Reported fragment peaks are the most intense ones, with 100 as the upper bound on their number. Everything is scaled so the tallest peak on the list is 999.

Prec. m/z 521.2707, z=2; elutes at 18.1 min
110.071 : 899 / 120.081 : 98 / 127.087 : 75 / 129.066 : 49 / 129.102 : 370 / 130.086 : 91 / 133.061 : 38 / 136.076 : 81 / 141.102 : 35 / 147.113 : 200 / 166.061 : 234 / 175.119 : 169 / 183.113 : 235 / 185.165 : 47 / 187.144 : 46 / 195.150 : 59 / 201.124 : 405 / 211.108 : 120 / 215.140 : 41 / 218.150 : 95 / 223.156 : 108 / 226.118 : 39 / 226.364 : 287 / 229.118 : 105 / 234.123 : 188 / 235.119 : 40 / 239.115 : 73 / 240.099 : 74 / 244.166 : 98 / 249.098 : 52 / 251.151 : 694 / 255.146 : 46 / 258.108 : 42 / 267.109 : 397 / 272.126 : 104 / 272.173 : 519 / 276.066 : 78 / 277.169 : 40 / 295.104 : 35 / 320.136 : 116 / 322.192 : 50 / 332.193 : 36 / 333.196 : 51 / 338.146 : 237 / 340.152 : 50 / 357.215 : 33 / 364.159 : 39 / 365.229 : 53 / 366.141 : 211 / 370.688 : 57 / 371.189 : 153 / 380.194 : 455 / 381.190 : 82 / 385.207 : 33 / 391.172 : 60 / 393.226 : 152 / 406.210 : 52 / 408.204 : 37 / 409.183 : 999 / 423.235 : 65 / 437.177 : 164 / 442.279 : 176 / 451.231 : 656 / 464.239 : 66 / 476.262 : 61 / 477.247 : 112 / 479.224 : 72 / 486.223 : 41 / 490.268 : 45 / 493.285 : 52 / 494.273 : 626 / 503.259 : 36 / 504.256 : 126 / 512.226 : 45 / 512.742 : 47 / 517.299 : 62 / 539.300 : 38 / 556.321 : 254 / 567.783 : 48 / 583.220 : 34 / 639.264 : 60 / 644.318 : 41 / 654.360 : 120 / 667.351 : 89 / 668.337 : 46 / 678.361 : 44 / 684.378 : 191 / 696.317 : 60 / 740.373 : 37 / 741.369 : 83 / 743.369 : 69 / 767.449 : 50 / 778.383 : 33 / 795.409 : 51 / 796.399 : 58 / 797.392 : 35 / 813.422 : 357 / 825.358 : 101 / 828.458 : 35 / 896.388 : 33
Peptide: EVEQNGIPR
Conf.: confident
Mods: none | Calculated mass: 1040.5251 Da | Error: +1.7 ppm | Matched intensity: 19% | Backbone bonds with an ion: 6 of 8 | Protein match: Transmembrane and coiled-coil domains protein 1 (TMCC1, O94876) | Location: 308-316 | Measured neutral mass: 1040.527 Da
Interpreted peaks:
y_1: 175.12
a_2: 201.12
b_2-H2O: 211.11
b_2: 229.12
y_2-NH3: 255.15
y_2: 272.17
b_3-H2O: 340.15
y_4: 442.28
b_4: 486.22
y_5-NH3: 539.30
y_5: 556.32
y_6-NH3: 667.35
y_6: 684.38
y_7-H2O: 795.41
y_7-NH3: 796.40
y_7: 813.42

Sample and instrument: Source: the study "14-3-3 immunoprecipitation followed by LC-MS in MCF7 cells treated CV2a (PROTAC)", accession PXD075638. The sample is from Homo sapiens. Digestion of the proteins employed trypsin. Note that the data were acquired on Orbitrap Exploris 480 with HCD fragmentation.